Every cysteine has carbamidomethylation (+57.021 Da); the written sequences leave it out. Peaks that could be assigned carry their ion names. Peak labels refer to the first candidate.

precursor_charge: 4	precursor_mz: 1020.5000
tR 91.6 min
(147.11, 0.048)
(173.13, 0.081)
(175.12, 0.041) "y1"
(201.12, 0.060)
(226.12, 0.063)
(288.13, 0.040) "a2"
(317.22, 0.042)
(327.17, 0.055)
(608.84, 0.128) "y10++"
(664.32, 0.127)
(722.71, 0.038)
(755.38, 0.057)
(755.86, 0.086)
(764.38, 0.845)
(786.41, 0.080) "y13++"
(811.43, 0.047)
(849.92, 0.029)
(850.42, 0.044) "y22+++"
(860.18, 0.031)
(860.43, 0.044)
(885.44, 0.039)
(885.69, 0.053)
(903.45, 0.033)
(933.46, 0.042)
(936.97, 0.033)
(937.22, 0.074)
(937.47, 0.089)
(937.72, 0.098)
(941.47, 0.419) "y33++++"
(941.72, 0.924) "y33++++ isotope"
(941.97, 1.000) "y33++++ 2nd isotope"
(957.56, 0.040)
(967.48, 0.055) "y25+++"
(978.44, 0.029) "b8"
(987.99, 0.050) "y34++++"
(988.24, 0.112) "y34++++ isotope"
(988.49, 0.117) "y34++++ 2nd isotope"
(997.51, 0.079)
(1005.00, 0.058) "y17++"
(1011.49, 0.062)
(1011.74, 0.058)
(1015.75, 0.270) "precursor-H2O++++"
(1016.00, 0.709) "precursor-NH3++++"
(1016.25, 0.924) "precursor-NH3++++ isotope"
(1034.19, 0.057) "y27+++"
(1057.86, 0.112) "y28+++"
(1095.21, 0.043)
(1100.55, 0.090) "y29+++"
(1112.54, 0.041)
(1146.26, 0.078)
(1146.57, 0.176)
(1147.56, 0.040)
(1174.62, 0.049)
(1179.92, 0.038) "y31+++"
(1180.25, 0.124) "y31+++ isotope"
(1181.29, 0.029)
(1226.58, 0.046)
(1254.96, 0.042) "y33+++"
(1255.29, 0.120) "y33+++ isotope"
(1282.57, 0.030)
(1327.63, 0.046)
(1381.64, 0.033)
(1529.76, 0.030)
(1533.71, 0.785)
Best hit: EWPQTHQASISYTGPTERPPNEPEETPVQRPSLYR isolated at M+1 [90%]
Modifications: none | Chemical formula: C179H269N51O59 | Share of listed intensity explained: 60% | Bonds covered: 12 of 34 | Source protein: Acylglycerol kinase, mitochondrial (AGK, Q53H12) | Residues: 243-277 | Organism: Homo sapiens | Measured neutral mass: 4077.971 Da (M+1 peak) | Stretches of unproven order: P3-Q4, T5-H6, S9-I10, S11-T13, G14-R18, P19-E22, P23-E25, T26-Y34

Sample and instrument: Biological source: Homo sapiens. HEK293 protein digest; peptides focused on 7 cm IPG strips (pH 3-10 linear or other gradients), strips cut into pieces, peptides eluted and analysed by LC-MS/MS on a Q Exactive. The sample: run type: fraction series; strain: HEK293; material: cells; dose: 250 µg peptide; fraction: 03. Digested with trypsin. Fragmentation used: HCD.